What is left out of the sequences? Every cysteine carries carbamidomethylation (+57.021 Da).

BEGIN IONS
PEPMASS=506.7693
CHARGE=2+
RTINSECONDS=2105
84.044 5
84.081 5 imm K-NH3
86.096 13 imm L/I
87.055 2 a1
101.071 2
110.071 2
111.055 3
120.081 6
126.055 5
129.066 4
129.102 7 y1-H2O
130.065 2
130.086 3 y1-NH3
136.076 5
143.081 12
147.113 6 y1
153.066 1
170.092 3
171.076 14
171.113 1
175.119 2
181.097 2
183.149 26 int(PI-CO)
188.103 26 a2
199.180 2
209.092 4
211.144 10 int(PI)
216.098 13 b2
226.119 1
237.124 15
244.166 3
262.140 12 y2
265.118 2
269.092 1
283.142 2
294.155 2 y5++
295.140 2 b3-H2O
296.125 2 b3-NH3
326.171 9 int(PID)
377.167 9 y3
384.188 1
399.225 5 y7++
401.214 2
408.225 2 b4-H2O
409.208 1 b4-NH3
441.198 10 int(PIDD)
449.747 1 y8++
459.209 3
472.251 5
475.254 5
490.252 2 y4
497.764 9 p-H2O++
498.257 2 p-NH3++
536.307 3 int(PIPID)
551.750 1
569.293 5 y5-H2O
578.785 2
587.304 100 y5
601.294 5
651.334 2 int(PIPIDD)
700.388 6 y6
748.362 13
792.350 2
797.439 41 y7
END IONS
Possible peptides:
- NTPIPIDDK 99%
Modifications: none
Chemical formula: C44H73N11O16
Intensity explained: 71%
Bonds covered: 8 of 8
Probable co-eluting peptide: TYFEAPER (2+, m/z 506.74): y1 175.119, b2 265.118, y3 401.214, y4 472.251, y5 601.294, y6 748.362

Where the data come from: The sample was taken from Lathyrus oleraceus. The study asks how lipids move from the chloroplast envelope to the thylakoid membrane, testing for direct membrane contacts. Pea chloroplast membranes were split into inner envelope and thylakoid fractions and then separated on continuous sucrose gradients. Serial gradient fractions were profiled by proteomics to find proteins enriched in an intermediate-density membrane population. The sample: material: chloroplast membrane fraction; extract: sucrose gradient membrane fraction, in-gel tryptic digest. Digestion protease: trypsin. Recorded on Orbitrap Eclipse.